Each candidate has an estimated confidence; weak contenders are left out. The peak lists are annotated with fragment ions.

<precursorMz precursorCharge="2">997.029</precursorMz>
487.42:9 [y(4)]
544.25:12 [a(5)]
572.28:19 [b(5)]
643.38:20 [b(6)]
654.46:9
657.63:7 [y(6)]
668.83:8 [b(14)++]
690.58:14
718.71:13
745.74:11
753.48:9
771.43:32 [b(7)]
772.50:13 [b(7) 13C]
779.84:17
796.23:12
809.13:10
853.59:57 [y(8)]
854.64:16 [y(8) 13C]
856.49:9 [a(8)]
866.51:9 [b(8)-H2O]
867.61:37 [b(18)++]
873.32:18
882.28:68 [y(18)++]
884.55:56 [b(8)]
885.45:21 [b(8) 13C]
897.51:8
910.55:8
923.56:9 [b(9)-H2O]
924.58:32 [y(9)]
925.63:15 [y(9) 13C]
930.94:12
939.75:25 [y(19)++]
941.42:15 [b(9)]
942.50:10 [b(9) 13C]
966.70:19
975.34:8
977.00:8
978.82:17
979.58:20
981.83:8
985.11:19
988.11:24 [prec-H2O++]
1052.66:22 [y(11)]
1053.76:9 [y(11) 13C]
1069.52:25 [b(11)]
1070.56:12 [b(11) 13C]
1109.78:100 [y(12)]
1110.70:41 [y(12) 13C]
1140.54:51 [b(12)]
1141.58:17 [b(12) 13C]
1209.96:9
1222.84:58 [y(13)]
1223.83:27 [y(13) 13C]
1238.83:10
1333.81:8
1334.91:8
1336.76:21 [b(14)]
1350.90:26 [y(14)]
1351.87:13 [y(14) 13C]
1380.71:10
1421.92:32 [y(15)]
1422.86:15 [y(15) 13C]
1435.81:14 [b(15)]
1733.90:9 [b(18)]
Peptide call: DDFGHAQLGGAAPVVANLIK
Match confidence: 99%
Runners-up: -
Bond coverage: 13 of 19
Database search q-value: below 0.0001
Neutral mass: 1992.043 Da

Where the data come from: The study covers Bathymodiolus thermophilus and Bathymodiolus azoricus. The sample: material: gill tissue. The protease here was trypsin. Low-resolution MS/MS; allow 0.5 m/z on fragment masses.